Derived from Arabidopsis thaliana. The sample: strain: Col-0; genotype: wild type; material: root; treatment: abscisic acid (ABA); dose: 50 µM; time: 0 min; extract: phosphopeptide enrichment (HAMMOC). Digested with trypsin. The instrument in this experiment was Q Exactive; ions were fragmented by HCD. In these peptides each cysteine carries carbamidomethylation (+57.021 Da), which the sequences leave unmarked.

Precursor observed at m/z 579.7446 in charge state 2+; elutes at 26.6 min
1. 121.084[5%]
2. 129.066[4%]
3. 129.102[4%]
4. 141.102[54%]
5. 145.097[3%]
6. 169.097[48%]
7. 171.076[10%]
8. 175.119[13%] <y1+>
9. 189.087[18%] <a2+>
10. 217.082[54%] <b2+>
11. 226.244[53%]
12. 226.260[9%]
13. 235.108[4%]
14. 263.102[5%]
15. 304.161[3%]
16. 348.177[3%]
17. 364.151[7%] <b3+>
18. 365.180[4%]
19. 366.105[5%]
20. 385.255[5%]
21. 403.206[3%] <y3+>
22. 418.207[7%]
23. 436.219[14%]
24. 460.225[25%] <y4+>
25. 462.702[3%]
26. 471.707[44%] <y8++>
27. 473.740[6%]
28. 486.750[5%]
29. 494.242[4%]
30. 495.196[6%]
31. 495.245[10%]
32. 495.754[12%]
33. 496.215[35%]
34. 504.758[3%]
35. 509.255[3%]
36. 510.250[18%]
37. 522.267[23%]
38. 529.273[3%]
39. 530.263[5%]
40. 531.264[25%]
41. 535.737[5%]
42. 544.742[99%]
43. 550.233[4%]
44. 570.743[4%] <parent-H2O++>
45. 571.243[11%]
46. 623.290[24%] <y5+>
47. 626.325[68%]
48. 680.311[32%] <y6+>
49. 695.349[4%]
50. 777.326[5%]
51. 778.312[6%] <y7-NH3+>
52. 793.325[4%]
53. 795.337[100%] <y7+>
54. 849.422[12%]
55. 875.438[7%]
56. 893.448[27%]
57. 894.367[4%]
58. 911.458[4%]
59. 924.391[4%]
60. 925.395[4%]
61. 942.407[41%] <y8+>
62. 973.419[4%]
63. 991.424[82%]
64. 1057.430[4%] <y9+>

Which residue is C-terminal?
It is arginine (R).

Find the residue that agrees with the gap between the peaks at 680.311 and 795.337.
With a residue mass of 115.027, asparagine (N) with deamidation matches the gap of 115.026.

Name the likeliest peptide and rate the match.
* TDFN(deam)GYGNNR (prob. 0.99)